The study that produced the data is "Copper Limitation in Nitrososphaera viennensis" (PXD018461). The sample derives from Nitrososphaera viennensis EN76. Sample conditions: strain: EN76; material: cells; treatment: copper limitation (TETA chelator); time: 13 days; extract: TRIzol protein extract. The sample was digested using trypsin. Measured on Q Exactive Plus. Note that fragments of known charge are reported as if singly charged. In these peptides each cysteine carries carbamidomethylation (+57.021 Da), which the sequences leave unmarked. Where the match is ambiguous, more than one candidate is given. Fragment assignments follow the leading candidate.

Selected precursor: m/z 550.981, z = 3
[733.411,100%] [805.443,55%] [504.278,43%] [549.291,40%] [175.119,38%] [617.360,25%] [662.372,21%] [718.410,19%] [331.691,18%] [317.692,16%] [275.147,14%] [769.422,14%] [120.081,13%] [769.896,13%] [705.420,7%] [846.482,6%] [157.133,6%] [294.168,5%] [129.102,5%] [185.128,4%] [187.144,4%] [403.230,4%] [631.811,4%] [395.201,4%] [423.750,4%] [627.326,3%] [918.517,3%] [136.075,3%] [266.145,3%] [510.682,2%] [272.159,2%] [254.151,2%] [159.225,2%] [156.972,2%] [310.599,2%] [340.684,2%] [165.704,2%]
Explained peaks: 175.12 y1 +R, 403.23 y3 +LD, 504.28 y4 +T, 617.36 y5 +I, 718.41 y6 +T, 805.44 y7 +S, 918.52 y8 +L, 294.17 b2 +RH, 549.29 b5 +PSA, 275.15 b5^2, 662.37 b6 +I, 331.69 b6^2, 733.41 b7 +A, 423.75 b8^2 +L, 266.15 b5-18^2, 705.42 a7, 157.13 internal AI-28, 185.13 internal AI, 254.15 internal SAI-18, 272.16 internal SAI
First choice: RHPSAIALSTITLDR
Confidence: near certain, 99%
Molecular formula: C71H123N23O22
Monoisotopic mass: 1649.9213 Da
Share of listed intensity explained: 81%
Bonds covered: 10 of 14
From protein: Luciferase-like monooxygenase family protein (NVIE_015060, A0A060HKE5)